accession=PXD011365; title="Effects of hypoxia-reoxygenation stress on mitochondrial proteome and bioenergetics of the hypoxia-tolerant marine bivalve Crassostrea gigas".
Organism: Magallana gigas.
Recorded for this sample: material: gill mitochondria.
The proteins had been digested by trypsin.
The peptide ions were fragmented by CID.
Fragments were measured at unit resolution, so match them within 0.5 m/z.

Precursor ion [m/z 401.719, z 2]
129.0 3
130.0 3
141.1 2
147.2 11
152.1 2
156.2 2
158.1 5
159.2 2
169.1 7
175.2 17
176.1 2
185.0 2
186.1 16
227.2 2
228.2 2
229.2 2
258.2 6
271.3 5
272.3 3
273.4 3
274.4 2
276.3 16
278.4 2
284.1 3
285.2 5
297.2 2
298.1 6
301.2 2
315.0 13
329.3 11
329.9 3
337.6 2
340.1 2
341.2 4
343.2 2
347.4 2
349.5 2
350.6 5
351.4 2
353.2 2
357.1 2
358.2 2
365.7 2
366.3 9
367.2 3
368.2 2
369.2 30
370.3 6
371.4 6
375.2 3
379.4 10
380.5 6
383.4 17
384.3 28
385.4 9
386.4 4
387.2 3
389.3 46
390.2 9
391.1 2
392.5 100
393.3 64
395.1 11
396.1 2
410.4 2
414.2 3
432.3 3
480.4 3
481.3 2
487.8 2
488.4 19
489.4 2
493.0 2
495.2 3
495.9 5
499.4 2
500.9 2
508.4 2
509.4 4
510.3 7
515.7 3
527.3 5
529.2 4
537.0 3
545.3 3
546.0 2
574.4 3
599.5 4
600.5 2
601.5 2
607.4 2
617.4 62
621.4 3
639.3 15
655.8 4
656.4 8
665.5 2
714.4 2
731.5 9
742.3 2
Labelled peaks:
ion	m/z
y(1) +K	147.2
y(2) +E	276.3
y(3) +L	389.3
y(4) +V	488.4
y(5) +E	617.4
y(6) +N	731.5
y(6)^2	366.3
b(2) +AN	186.1
b(3) +E	315.0
b(4) +V	414.2
b(5) +L	527.3
b(6) +E	656.4
y(2)-H2O	258.2
b(2)-NH3	169.1
b(3)-NH3	298.1
b(5)-H2O	509.4
b(5)-NH3	510.3
b(6)-NH3	639.3
a(2)	158.1
prec-H2O^2	392.5
y(3) isotope	390.2
y(4) isotope	489.4
Hits:
- ANEVLEK | 55%
- NAEVIEK | 40%